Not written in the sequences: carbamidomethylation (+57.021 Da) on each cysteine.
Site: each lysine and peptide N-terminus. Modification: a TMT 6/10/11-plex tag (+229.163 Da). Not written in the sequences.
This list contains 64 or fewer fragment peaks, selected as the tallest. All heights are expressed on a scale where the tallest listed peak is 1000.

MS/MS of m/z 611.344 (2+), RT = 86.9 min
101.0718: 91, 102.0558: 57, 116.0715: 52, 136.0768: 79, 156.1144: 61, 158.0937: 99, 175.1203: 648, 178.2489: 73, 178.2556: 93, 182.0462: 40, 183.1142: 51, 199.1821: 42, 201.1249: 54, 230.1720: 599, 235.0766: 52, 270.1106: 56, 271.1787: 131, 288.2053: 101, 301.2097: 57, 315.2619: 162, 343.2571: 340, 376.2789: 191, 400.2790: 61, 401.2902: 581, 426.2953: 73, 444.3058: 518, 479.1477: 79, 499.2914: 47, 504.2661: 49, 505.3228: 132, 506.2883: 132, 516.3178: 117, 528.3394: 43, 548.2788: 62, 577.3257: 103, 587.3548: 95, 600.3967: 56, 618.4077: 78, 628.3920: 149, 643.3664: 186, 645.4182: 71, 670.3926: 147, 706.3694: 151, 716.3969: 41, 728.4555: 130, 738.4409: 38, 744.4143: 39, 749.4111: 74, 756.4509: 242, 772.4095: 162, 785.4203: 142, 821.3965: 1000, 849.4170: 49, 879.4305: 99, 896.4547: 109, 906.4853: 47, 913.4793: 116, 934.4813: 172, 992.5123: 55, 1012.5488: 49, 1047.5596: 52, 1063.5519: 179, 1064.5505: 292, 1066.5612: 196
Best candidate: LM(+31.99)AEDILR
ID confidence: highly likely
Alternative assignments: none in contention
Mods: dioxidation on M2; Formula: C49[13C]4H93N12[15N]O17S; Calculated monoisotopic mass: 1220.6638 Da; Species: Desulfitobacterium hafniense; Stretches of unproven order: none
Fragment annotation: b5 at 821.3965, y1 at 175.1203, tag ion at 230.1720, y3 at 401.2902, b1 at 343.2571, b6 at 934.4813, a1 at 315.2619, b4 at 706.3694, b2 at 506.2883, y2-NH3 at 271.1787, y4 at 516.3178, b3 at 577.3257, y2 at 288.2053, y7 at 879.4305, y1-NH3 at 158.0937, int(M(+31.99)AED) at 479.1477, E immonium at 102.0558, int(M(+31.99)A) at 235.0766, b7 at 1047.5596, a6 at 906.4853, y4-NH3 at 499.2914, y6 at 716.3969

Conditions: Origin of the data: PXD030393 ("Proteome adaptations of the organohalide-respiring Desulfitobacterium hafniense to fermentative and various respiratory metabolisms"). The sample was sourced from Desulfitobacterium hafniense DCB-2. Experimental condition: strain: DCB-2; material: cells; extract: OFF-Gel peptide fraction; fraction: 01. Digested with trypsin. How were the spectra acquired? On Orbitrap Fusion Lumos, using HCD.